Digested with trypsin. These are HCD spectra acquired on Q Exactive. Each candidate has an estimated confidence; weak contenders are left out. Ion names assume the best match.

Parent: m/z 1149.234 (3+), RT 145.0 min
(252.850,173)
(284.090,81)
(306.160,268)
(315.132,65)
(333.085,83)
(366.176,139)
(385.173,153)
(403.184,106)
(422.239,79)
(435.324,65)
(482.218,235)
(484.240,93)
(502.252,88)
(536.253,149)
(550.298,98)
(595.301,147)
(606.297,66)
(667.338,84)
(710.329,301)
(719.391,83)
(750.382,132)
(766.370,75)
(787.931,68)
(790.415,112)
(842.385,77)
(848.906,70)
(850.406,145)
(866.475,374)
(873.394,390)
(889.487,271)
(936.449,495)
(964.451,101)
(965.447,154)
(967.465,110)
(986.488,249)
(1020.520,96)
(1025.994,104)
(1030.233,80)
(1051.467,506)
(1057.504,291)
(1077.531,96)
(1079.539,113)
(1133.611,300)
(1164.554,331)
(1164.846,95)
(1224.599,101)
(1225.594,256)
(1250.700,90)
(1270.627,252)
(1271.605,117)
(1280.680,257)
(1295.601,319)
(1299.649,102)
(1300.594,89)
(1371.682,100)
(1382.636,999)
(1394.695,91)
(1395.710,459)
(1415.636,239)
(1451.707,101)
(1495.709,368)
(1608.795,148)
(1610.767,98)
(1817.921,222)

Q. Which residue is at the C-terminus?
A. Arginine, written R.

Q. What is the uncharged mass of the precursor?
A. 3444.680 Da, from (m/z − 1.00728) × 3.

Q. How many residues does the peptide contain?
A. Its length is 32 residues.

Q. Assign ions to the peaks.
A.
- 306.160: y2 +MR
- 536.253: y4 +TE
- 750.382: y6 +TI
- 936.449: y8 +GE
- 1051.467: y9 +D
- 1164.554: y10 +L
- 1295.601: y11 +M
- 1382.636: y12 +S
- 1495.709: y13 +I
- 1608.795: y14 +L
- 1025.994: y19^2+
- 790.415: b8
- 889.487: b9 +V
- 1020.520: b10 +M
- 1133.611: b11 +L
- 1280.680: b12 +F
- 1395.710: b13 +D
- 502.252: b10-17^2+
- 967.465: b19-17^2+

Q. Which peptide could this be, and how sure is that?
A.
#1 GLPSHQAVVMLFDPSNGSLISMLDGETITEMR, 0.99

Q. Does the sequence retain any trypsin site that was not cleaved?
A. No missed cleavages.

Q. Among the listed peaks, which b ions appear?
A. b8, b9, b10, b11, b12 and b13.